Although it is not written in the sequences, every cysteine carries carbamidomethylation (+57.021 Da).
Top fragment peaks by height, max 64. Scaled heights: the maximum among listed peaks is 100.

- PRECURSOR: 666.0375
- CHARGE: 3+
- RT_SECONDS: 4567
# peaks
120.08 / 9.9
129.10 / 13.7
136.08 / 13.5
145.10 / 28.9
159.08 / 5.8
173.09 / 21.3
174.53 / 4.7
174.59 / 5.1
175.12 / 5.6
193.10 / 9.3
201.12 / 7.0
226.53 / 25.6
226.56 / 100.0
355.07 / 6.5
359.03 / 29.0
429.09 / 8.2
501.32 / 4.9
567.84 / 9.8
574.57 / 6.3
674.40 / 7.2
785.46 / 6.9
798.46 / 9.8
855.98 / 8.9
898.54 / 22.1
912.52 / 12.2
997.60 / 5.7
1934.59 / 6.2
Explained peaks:
- 175.12: y1 +R
- 501.32: y5
- 785.46: y8 +VAN
- 898.54: y9 +L
- 997.60: y10 +V
- 567.84: y11^2 +H
- 674.40: y14^2 +GGV
- 798.46: y16^2 +TF
- 855.98: y17^2 +D
- 912.52: y18^2 +L
- 173.09: b2 +TA
- 145.10: a2
- 120.08: imm F
Call: TALDTFGGVHVLVANAGVVR [confident]
Calculated monoisotopic mass: 1995.0902 Da
Mass error: +0.3 ppm
Explained intensity: 39%
Backbone bonds with an ion: 10 of 19
From protein: Ketoreductase domain-containing protein (FOMPIDRAFT_67625, S8G615)
Location: 343-362
Measured neutral mass: 1995.091 Da
Stretches of unproven order: T1-A2, T5-F6, G7-V9, V13-N15, A16-V19

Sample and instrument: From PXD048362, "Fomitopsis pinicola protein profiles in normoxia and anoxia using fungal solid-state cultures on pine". The sample is from Fomitopsis pinicola. The enzyme used for digestion was trypsin. Mass spectrometer used: Orbitrap Exploris 480.